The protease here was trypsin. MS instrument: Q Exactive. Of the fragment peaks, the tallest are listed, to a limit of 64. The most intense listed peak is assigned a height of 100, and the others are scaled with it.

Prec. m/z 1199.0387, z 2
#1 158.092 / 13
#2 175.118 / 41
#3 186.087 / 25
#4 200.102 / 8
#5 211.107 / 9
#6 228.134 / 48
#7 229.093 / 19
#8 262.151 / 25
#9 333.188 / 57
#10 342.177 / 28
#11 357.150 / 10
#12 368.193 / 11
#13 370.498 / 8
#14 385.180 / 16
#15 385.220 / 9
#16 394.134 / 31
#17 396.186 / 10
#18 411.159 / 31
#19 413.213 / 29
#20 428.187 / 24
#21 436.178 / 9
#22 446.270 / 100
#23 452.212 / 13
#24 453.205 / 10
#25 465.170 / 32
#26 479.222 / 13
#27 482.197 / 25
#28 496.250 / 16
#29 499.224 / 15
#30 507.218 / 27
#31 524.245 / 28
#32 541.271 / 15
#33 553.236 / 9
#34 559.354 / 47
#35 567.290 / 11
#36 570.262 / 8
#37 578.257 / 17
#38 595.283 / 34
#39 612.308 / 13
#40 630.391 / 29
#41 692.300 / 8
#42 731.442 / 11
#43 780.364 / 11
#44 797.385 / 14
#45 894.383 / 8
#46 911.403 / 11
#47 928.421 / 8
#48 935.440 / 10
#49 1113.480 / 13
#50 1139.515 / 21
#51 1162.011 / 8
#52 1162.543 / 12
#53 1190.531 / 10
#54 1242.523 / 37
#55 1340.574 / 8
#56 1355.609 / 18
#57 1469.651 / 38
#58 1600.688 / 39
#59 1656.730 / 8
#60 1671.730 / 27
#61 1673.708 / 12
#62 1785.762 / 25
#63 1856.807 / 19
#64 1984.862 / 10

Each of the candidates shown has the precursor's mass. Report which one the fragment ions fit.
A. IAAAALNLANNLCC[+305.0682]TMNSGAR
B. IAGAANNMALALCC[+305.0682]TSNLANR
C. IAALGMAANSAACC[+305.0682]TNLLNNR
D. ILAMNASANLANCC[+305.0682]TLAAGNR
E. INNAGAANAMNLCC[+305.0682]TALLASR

E: INNAGAANAMNLCC[+305.0682]TALLASR. The matched b and y ions number 1 for A, 3 for B, 1 for C, 1 for D and 23 for E.

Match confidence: 0.90
Assigned peaks:
* 158.092 = y1-17
* 175.118 = y1
* 186.087 = internal NA
* 200.102 = internal AGA
* 211.107 = b2-17
* 228.134 = b2
* 229.093 = internal NN
* 262.151 = y2
* 333.188 = y3
* 342.177 = b3
* 357.150 = internal NNAG
* 385.220 = a4
* 396.186 = b4-17
* 413.213 = b4
* 446.270 = y4
* 453.205 = b5-17
* 524.245 = b6-17
* 541.271 = b6
* 559.354 = y5
* 595.283 = b7-17
* 612.308 = b7
* 630.391 = y6
* 731.442 = y7
* 780.364 = b9-17
* 797.385 = b9
* 911.403 = b10-17
* 928.421 = b10
* 1139.515 = y8
* 1190.531 = prec-17^2
* 1242.523 = y9
* 1355.609 = y10
* 1469.651 = y11
* 1600.688 = y12
* 1671.730 = y13
* 1785.762 = y14
* 1856.807 = y15
* 1984.862 = y17